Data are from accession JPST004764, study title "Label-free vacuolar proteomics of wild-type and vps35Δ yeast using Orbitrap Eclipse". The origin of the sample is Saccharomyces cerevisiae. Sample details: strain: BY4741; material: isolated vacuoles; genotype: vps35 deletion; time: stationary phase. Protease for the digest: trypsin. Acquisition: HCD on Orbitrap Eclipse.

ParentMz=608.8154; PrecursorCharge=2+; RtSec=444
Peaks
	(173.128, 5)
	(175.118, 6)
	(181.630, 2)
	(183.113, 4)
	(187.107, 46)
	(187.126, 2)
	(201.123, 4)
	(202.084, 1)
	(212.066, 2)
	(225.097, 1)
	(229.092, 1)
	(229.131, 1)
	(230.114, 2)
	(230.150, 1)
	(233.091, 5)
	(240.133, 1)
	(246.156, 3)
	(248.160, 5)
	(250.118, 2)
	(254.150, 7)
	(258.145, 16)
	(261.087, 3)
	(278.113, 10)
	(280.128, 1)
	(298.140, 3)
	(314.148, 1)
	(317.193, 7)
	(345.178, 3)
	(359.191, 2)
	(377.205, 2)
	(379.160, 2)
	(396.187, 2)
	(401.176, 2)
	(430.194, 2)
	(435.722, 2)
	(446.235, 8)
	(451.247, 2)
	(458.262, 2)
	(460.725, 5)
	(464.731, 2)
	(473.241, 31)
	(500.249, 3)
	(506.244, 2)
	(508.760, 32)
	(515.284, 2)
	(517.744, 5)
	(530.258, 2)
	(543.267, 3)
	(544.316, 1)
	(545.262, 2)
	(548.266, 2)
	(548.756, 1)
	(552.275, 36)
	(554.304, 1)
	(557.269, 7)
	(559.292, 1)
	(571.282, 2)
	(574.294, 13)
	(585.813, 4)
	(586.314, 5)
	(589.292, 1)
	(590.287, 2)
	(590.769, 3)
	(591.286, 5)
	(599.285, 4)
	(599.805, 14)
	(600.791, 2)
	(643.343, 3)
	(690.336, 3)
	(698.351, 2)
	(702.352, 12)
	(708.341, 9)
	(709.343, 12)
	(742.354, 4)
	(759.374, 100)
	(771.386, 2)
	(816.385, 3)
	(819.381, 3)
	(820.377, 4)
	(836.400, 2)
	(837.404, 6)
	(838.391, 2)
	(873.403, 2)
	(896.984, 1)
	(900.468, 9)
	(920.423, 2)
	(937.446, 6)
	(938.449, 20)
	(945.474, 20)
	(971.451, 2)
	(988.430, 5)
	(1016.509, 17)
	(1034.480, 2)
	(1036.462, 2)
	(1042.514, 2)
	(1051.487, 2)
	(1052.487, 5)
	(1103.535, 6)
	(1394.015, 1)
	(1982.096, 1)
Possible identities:
* LSAK(+58.01)GQQEAAR (0.75)
* none of these (0.25)
Peak identities:
| m/z | ion |
|---|---|
| 173.128 | a2 |
| 175.118 | y1 |
| 183.113 | b2-H2O |
| 201.123 | b2 |
| 229.131 | y2-NH3 |
| 246.156 | y2 |
| 254.150 | b3-H2O |
| 258.145 | b5 2+ |
| 314.148 | int. GQQ |
| 317.193 | y3 |
| 345.178 | int. SAK(+58.01) |
| 446.235 | y4 |
| 458.262 | b4 |
| 464.731 | y8-NH3 2+ |
| 473.241 | y8 2+ |
| 500.249 | y9-NH3 2+ |
| 508.760 | y9 2+ |
| 515.284 | b5 |
| 543.267 | y10-H2O 2+ |
| 552.275 | y10 2+ |
| 557.269 | y5-NH3 |
| 574.294 | y5 |
| 643.343 | b6 |
| 702.352 | y6 |
| 742.354 | y7-NH3 |
| 759.374 | y7 |
| 945.474 | y8 |
| 1016.509 | y9 |
| 1042.514 | b10 |
| 1103.535 | y10 |